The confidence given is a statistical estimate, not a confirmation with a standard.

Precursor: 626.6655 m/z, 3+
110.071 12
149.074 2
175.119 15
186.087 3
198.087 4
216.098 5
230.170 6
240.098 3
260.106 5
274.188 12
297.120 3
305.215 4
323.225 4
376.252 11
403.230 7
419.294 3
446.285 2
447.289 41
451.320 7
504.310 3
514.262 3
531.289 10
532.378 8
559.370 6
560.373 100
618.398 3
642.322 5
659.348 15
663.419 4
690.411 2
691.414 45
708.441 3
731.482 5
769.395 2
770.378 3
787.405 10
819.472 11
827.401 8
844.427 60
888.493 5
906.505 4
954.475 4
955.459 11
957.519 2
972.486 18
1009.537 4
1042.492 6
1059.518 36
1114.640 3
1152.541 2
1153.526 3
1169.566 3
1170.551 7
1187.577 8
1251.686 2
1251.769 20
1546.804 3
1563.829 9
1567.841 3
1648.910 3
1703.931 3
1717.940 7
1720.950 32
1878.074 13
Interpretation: [TMTpro]-AALMQSQGQQQEVR
How sure: 0.99
Modified residues: a TMTpro tag on the N-terminus
Formula: C71[13C]7H133N23[15N]2O26S
Calculated mass: 1876.9750 Da
Precursor mass error: -0.2 ppm
Matched intensity: 74%
Backbone bonds with an ion: 13 of 13
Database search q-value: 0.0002
Protein: Nuclear mitotic apparatus protein 1 (Numa1, F1LW91)
Protein's organism: Rattus norvegicus
Neutral mass: 1876.975 Da
Residues the ladder does not order: none
Annotated peaks: y(1)+ +R (175.119) | y(2)+ +V (274.188) | y(3)+ +E (403.230) | y(4)+ +Q (531.289) | y(5)+ +Q (659.348) | y(6)+ +Q (787.405) | y(7)+ +G (844.427) | y(8)+ +Q (972.486) | y(9)+ +S (1059.518) | y(10)+ +Q (1187.577) | b(1)+ +[TMTpro]-A (376.252) | b(2)+ +A (447.289) | b(3)+ +L (560.373) | b(4)+ +M (691.414) | b(5)+ +Q (819.472) | b(6)+ +S (906.505) | y(4)-NH3+ (514.262) | y(5)-NH3+ (642.322) | y(6)-H2O+ (769.395) | y(6)-NH3+ (770.378) | y(7)-NH3+ (827.401) | y(8)-H2O+ (954.475) | y(8)-NH3+ (955.459) | y(9)-NH3+ (1042.492) | y(10)-H2O+ (1169.566) | y(10)-NH3+ (1170.551) | b(6)-H2O+ (888.493) | a(2)+ (419.294) | a(3)+ (532.378) | a(4)+ (663.419) | internal-QG (186.087) | internal-QS-H2O (198.087) | internal-QS (216.098) | internal-MQ (260.106) | tag ion (305.215)

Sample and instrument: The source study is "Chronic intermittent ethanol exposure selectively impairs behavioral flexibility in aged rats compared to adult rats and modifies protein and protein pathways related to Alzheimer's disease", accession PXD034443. Species: Rattus norvegicus. Sample conditions: material: hippocampus; time: young adult (8 weeks old at start); tmt mix: ethanol gavage and water gavage rats; fraction: 1. The protease used was trypsin. MS used: Q Exactive HF.